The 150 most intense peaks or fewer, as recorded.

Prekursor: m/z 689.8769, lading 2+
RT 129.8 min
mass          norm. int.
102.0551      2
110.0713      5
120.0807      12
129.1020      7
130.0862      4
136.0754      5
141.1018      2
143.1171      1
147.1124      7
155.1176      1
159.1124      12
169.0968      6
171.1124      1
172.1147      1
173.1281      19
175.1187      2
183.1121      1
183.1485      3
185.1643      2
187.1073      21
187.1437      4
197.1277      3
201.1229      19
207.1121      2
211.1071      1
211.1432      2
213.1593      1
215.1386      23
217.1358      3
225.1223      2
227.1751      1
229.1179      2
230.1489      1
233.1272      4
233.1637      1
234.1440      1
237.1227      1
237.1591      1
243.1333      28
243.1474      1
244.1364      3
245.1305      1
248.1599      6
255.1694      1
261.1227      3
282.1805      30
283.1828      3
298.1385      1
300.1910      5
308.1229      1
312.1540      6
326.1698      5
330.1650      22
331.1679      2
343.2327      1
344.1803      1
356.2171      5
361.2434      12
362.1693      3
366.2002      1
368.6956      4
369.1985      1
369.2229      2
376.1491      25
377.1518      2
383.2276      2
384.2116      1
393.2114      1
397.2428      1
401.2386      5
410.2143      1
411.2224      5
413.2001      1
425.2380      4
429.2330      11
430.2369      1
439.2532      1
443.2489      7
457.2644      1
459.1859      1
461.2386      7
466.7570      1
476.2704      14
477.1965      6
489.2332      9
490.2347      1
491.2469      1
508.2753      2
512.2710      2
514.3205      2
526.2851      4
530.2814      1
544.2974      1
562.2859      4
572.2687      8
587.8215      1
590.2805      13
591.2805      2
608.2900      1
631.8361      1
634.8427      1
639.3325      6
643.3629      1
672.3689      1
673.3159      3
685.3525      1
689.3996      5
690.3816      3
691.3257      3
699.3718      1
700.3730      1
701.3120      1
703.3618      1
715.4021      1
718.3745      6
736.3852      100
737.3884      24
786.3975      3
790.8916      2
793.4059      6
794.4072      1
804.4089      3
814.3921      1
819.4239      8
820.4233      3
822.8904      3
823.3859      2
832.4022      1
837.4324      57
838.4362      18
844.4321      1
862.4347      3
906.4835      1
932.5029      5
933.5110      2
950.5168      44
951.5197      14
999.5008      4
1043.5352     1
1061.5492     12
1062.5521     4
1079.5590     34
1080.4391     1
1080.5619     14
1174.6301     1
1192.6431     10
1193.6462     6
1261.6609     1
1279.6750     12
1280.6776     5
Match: VTVELTPYDLTK, probability 99%
Precursor error: +0.1 ppm
Share of listed intensity explained: 77%
Bond coverage: 11 of 11
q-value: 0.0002
Residues whose order the peaks leave open: none
Identified fragments:
- y1, 147.1124
- y2, 248.1599
- y3, 361.2434
- y4, 476.2704
- y5, 639.3325
- y6, 736.3852
- y6 2+, 368.6956
- y7, 837.4324
- y8, 950.5168
- y9, 1079.5590
- y11, 1279.6750
- b2, 201.1229
- b3, 300.1910
- b4, 429.2330
- b6, 643.3629
- y1-H2O, 129.1020
- y1-NH3, 130.0862
- y2-H2O, 230.1489
- y3-H2O, 343.2327
- y6-H2O, 718.3745
- y7-H2O, 819.4239
- y7-H2O 2+, 410.2143
- y8-H2O, 932.5029
- y8-H2O 2+, 466.7570
- y9-H2O, 1061.5492
- y11-H2O, 1261.6609
- b2-H2O, 183.1121
- b3-H2O, 282.1805
- b4-H2O, 411.2224
- a2, 173.1281
- a4, 401.2386
- int. LT-CO, 187.1437
- int. LT-H2O, 197.1277
- int. VE-H2O, 211.1071
- int. LT, 215.1386
- int. EL-H2O, 225.1223
- int. VE, 229.1179
- int. PY-CO, 233.1272
- int. EL, 243.1333
- int. PY, 261.1227
- int. TVE-H2O, 312.1540
- int. ELT-H2O, 326.1698
- int. TVE, 330.1650
- int. ELT, 344.1803
- int. TPY, 362.1693
- int. PYD, 376.1491
- int. TVEL, 443.2489
- int. TPYD, 477.1965
- int. PYDL, 489.2332
- int. PYDLT, 590.2805
- immonium E, 102.0551
- immonium Y, 136.0754
- int. EL iso1, 244.1364
- b3-H2O iso1, 283.1828
- int. TVE iso1, 331.1679
- y6 2+ iso1, 369.1985
- int. PYD iso1, 377.1518
- b4 iso1, 430.2369
- int. PYDL iso1, 490.2347
- int. PYDLT iso1, 591.2805
- y6 iso1, 737.3884
- y7-H2O iso1, 820.4233
- y7 iso1, 838.4362
- y8-H2O iso1, 933.5110
- y8 iso1, 951.5197
- y9-H2O iso1, 1062.5521
- y9 iso1, 1080.5619
- y11 iso1, 1280.6776

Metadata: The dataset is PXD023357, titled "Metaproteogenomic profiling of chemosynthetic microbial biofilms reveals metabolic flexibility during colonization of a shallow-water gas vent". Recorded for this sample: organism: microbial mat metagenome (Epsilon- and Gammaproteobacteria); material: filamentous microbial biofilm; setting: shallow-water marine gas vent, about 3 m depth; extract: total protein, Laemmli buffer and urea, in-gel trypsin digest; method: label-free nanoLC-MS/MS, C18, Q Exactive HF, data-dependent acquisition. Digestion was done with trypsin.